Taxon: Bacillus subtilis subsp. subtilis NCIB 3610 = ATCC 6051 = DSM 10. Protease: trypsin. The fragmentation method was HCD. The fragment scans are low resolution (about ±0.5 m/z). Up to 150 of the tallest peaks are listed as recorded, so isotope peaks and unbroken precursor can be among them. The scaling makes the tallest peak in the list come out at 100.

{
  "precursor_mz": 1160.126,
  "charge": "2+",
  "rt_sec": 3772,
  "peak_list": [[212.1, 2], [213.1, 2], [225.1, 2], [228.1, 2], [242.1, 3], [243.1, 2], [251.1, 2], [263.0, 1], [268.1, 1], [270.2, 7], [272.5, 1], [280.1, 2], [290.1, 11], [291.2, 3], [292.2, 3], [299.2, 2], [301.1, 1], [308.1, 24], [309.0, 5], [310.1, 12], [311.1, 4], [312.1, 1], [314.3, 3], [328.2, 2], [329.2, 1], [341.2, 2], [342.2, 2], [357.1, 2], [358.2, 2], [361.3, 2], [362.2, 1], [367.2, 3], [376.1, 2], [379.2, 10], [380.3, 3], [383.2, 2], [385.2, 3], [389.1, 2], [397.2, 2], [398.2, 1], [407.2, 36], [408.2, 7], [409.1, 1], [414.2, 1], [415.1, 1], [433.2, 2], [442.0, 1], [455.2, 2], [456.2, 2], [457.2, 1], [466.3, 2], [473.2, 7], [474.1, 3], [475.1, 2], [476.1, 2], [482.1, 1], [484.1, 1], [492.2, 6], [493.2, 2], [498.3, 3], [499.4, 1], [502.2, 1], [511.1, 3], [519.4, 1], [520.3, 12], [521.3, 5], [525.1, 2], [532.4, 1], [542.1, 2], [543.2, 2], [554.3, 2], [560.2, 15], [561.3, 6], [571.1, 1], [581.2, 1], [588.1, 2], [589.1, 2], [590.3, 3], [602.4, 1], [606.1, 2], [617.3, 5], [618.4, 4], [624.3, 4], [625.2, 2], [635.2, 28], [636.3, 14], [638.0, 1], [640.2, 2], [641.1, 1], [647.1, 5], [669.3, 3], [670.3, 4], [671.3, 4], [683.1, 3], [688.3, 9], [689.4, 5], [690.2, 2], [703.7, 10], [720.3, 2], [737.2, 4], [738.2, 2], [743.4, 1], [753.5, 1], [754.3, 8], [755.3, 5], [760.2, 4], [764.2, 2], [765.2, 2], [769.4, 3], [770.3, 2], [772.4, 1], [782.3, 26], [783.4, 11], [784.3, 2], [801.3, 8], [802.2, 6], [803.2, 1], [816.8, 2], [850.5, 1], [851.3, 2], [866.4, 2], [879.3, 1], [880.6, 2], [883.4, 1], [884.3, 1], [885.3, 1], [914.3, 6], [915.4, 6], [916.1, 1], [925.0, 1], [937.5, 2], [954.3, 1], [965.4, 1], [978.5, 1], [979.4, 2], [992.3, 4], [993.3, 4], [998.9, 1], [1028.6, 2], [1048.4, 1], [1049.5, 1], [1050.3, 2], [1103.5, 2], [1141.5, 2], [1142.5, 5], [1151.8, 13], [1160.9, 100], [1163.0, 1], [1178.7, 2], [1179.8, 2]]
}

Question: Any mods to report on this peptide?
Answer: No reportable modification.

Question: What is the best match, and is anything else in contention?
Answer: HGLVLDFPIGENILLQSYYK
Probability correct: 99%

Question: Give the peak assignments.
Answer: 407.2 (b4); 635.2 (b6); 782.3 (b7); 308.1 (b3); 560.2 (y4); 636.3 (b6+i); 310.1 (y2); 520.3 (b5); 290.1 (b3-H2O); 379.2 (a4); 688.3 (y5); 754.3 (a7); 801.3 (y6); 408.2 (b4+i); 473.2 (y3); 492.2 (a5); 914.3 (y7); 561.3 (y4+i); 521.3 (b5+i); 617.3 (b6-H2O); 689.4 (y5+i); 671.3 (y5-NH3); 670.3 (y5-H2O); 474.1 (y3+i); 1141.5 (y9); 389.1 (b4-H2O); 1049.5 (b10); 879.3 (b8); 502.2 (b5-H2O)

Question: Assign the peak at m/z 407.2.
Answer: m/z 407.2 represents b4, namely the first 4 residues (HGLV), charge 1+.

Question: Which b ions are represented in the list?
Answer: b3, b4, b5, b6, b7, b8 and b10.

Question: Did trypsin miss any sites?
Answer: Missed cleavages: none.